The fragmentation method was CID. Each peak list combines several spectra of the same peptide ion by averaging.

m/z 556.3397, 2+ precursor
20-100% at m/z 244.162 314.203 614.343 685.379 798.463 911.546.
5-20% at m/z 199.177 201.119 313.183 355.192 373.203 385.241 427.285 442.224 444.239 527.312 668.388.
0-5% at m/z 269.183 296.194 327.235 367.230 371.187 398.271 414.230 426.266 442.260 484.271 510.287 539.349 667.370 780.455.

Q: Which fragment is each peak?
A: y2 at 244.162; y3 at 373.203; y4 at 444.239; y6 at 614.343; y7 at 685.379; y8 at 798.463; y9 at 911.546; b2 at 201.119; b3 at 314.203; b4 at 427.285; y3-H2O at 355.192; y7-H2O at 667.370; y8-H2O at 780.455; b3-H2O at 296.194; internal AGLA at 313.183; internal GLAE at 371.187

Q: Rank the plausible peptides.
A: SLILAGLAEPK (prob. 99%)

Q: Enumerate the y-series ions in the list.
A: y2, y3, y4, y6, y7, y8 and y9.

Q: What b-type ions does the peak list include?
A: b2, b3 and b4.

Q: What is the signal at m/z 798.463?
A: At m/z 798.463 the ion is y8, which denotes the last 8 residues (LAGLAEPK), charge 1+.